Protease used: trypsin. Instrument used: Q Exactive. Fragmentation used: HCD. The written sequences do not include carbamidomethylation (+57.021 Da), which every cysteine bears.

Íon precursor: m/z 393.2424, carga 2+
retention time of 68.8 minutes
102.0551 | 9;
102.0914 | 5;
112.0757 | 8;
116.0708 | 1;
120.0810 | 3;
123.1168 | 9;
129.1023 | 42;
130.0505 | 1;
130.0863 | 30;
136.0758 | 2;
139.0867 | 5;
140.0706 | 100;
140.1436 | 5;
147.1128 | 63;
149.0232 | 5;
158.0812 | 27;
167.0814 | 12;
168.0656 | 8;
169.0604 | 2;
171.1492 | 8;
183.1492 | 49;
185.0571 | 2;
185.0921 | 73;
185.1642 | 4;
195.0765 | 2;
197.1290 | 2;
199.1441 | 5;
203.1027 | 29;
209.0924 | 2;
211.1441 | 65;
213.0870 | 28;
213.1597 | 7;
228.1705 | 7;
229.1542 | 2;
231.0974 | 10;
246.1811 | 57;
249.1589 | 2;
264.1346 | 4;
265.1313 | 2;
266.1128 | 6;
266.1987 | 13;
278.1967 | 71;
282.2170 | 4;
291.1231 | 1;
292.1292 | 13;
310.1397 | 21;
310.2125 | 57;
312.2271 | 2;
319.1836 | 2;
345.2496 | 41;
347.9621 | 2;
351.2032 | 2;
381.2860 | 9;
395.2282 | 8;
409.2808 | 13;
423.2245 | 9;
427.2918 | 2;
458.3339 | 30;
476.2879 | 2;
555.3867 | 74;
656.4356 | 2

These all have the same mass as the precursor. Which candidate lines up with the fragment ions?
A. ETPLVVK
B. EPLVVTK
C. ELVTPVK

A: ETPLVVK. The counts of b and y ions that match are 8 for A, 2 for B and 3 for C.

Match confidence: 99%
Labelled peaks:
y1: 147.1128
y2: 246.1811
y3: 345.2496
y4: 458.3339
y5: 555.3867
y5²⁺: 278.1967
y6: 656.4356
b2: 231.0974
y1-H2O: 129.1023
y1-NH3: 130.0863
y2-H2O: 228.1705
y2-NH3: 229.1542
b2-H2O: 213.0870
b3-H2O: 310.1397
b4-H2O: 423.2245
a1: 102.0551
a2: 203.1027
int(VV-CO): 171.1492
int(PL-CO): 183.1492
int(LV-CO): 185.1642
int(VV): 199.1441
int(PL): 211.1441
int(LV): 213.1597
int(PLV): 310.2125
int(LVV): 312.2271
int(PLVV): 409.2808